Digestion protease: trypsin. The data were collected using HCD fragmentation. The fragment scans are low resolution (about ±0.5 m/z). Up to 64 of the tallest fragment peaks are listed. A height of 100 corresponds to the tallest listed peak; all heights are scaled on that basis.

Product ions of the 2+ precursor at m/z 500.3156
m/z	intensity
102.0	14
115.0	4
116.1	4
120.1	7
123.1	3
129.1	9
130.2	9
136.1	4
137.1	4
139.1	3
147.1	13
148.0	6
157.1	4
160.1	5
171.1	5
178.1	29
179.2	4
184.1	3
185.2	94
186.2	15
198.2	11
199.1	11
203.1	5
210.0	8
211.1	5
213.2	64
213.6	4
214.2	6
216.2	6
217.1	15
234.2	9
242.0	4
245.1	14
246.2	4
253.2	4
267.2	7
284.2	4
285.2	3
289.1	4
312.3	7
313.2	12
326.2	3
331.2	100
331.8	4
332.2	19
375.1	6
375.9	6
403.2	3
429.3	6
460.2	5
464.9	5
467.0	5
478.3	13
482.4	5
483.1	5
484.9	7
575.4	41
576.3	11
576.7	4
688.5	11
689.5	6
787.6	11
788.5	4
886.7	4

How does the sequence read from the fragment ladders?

A neutral mass of 998.617 Da follows from the precursor at m/z 500.3156 with charge 2+.

y series | from C-terminus | start H2O + H+ (19.018):
y1 147.1: +128.1 = K/Q
y2 234.2: +87.1 = S
y3 331.2: +97.0 = P
y4 478.3: +147.1 = F
y5 575.4: +97.1 = P
y6 688.5: +113.1 = L/I
y7 787.6: +99.1 = V
y8 886.7: +99.1 = V
Final y -> MH+: 112.9 = L/I

b series from the N-terminal end, starting value H+ (1.007):
b2 213.2: +212.2 = a mass that would fit D + P, or L/I + V
b3 312.3: +99.1 = V

The assignment is LVVLPFPSK, and calculation gives its mass as 998.616 Da. The steps do not tell L from I or K from Q, so the letters chosen there are not shown by the ladders.

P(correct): 0.99
Explained peaks: 120.1 = imm F, 129.1 = y1-H2O, 147.1 = y1, 185.2 = a2, 213.2 = b2, 216.2 = y2-H2O, 217.1 = y2-NH3, 234.2 = y2, 284.2 = a3, 312.3 = b3, 313.2 = y3-H2O, 331.2 = y3, 460.2 = y4-H2O, 478.3 = y4, 575.4 = y5, 576.3 = y5 isotope, 688.5 = y6, 689.5 = y6 isotope, 787.6 = y7, 788.5 = y7 isotope, 886.7 = y8